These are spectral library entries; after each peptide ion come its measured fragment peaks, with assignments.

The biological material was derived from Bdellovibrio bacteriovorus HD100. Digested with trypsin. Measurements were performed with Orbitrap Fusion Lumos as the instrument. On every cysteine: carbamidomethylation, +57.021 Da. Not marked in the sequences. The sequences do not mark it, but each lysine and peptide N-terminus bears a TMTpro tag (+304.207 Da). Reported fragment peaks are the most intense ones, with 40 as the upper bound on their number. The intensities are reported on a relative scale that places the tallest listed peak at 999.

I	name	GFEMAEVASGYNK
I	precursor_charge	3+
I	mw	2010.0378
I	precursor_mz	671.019
mass abundance Ion
201.087 142 internal AE
226.822 593
230.170 91
268.165 119
305.213 324 intact tag
338.705 133
379.208 235
385.196 169
388.288 361
395.247 100
420.715 478
422.558 116
451.320 877 y1+
485.237 158
491.276 115
547.315 454
548.333 147 y2-NH3+
565.361 726 y2+
604.363 145
622.386 224
638.346 823 b3+
675.399 719
676.401 746
694.384 534
728.426 191 y3+
737.408 203
769.386 706 b4+
785.447 335 y4+
788.483 572
789.486 648
807.473 125
840.424 456 b5+
848.450 112
872.481 329 y5+
902.577 99
941.474 110 a6+
943.517 153 y6+
956.427 242
969.465 999 b6+
1142.557 249
Certainty: very strong, 99%

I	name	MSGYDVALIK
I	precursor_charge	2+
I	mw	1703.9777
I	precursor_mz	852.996
mass abundance Ion
226.813 325
226.829 429
230.169 266
232.176 57
305.214 277 intact tag
323.225 68
388.288 84
393.725 61
408.260 193 a1+
418.298 102
436.254 450 b1+
451.240 123
451.319 999 y1+
523.286 181 b2+
564.404 410 y2+
580.311 108 b3+
647.369 95
649.389 88
677.486 372 y3+
715.377 100 a4+
743.373 116 b4+
745.377 71
748.523 386 y4+
776.411 57
847.590 295 y5+
858.397 927 b5+
929.469 71 a6+
957.464 478 b6+
962.620 114 y6+
1028.504 899 b7+
1028.633 73
1140.578 67
1141.582 595 b8+
1254.670 395 b9+
1269.734 177 y9+
1400.780 75
1483.412 64
1543.846 282
1545.851 343
1548.867 455
Certainty: very strong, 99%